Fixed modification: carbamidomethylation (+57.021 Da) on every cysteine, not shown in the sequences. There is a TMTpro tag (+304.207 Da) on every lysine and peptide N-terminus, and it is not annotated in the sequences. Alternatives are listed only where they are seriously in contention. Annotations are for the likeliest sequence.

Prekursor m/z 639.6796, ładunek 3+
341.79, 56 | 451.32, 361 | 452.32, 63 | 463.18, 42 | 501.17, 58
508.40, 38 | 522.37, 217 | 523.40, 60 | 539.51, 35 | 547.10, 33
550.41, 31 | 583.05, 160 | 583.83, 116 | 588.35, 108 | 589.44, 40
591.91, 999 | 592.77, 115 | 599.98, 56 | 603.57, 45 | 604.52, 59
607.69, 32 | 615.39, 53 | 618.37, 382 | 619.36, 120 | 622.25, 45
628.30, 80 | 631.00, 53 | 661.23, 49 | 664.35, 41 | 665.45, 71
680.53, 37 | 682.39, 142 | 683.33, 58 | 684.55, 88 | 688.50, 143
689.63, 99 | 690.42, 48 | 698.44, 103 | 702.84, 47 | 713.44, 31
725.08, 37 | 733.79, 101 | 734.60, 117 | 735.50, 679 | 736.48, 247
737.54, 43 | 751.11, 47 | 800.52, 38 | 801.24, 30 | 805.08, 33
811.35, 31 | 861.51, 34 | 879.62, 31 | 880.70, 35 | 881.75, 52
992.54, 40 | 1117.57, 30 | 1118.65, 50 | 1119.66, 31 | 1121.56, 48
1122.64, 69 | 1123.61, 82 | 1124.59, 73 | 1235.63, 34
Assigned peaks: y1 = 451.32 | y2 = 522.37 | y3 = 682.39 | y4 = 811.35 | y5²⁺ = 463.18 | y7²⁺ = 591.91 | b3 = 588.35 | b4 = 735.50 | b6 = 992.54 | b8 = 1235.63 | b8²⁺ = 618.37 | b9²⁺ = 698.44 | b10²⁺ = 733.79 | y3-H2O = 664.35 | y1 iso1 = 452.32 | y2 iso1 = 523.40 | b3 iso1 = 589.44 | y3 iso1 = 683.33 | b4 iso1 = 736.48
First choice: VALFPCNECAK 99%
Modifications: only the fixed ones
Calculated mass: 1916.0145 Da
Precursor mass error: +1.3 ppm
Intensity explained: 58%
Cleavages seen: 7 of 10
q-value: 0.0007
Specificity: one end was not made by the enzyme
Order taken from the database: V1-L3, P5-C6

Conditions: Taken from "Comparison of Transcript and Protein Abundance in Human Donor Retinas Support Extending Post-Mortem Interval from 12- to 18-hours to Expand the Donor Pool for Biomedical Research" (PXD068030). Sample from Homo sapiens. Proteins were cut into peptides with trypsin. Spectra were recorded on Orbitrap Eclipse using CID fragmentation. Expect fragment mass errors of up to 0.5 m/z.